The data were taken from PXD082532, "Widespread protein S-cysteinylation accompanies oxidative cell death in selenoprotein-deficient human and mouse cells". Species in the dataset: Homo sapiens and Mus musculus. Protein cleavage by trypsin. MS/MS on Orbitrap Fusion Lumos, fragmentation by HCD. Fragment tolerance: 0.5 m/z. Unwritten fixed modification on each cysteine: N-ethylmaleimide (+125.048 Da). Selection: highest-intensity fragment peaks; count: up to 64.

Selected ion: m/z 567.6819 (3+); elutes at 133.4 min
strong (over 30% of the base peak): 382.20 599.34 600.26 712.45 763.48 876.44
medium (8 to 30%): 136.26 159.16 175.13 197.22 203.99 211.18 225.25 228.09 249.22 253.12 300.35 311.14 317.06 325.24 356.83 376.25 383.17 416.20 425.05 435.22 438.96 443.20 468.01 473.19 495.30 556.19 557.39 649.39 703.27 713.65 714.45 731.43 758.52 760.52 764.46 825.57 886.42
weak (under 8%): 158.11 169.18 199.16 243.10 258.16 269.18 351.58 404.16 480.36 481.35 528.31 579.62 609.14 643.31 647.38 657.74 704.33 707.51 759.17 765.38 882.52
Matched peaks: y1 at 175.13, y5 at 599.34, y5 2+ at 300.35, y6 at 712.45, y6 2+ at 356.83, y7 at 825.57, b2 at 253.12, b6 at 649.39, b7 at 763.48, b8 at 876.44, b8 2+ at 438.96, b9 2+ at 495.30, y1-NH3 at 158.11, a2 at 225.25, b3 or b7 2+ at 382.20, y5 13C at 600.26, y6 13C at 713.65, b7 13C at 764.46
Best candidate: [Delta:H(2)C(2)]-ILEPGLNILIPVLDR [probable]
Modifications: an acetaldehyde adduct on the N-terminus; Monoisotopic mass: 1700.0236 Da; Precursor error: +0.1 ppm; Bond coverage: 7 of 14; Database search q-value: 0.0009; Protein match: Stomatin-like protein 2, mitochondrial (STOML2, Q9UJZ1); Residues whose order the peaks leave open: I1-L2, E3-L6, P11-D14